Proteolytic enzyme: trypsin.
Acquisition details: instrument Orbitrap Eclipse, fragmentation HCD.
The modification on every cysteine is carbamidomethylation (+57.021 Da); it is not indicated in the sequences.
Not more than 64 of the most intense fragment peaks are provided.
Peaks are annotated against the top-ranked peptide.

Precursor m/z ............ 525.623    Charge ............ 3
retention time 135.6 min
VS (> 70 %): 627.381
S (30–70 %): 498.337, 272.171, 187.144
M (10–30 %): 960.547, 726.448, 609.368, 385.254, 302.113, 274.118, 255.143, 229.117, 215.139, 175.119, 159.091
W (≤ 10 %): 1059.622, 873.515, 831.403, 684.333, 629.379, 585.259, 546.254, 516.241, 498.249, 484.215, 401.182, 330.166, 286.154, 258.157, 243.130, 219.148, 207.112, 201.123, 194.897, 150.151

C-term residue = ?
The residue is arginine (R).

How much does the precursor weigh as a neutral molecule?
1573.847 Da, the result of (m/z minus 1.00728) times 3.

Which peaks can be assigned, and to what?
y1 +R 175.12, y2 +P 272.17, y3 +I 385.25, y4 +I 498.34, y5 +E 627.38, y6 +V 726.45, y7 +F 873.52, y8 +S 960.55, y9 +V 1059.62, b2 +TI 215.14, b3 +D 330.17, b4 +W 516.24, y2-NH3 255.14, y5-H2O 609.37, b6-H2O 684.33, b7-H2O 831.40, a2 187.14, int. ID-CO 201.12, int. ID 229.12, int. WV-CO 258.16, int. DW-CO 274.12, int. WV 286.15, int. DW 302.11, int. DWV 401.18, immonium W 159.09

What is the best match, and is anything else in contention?
TIDWVSFVEIIPR, probability 99%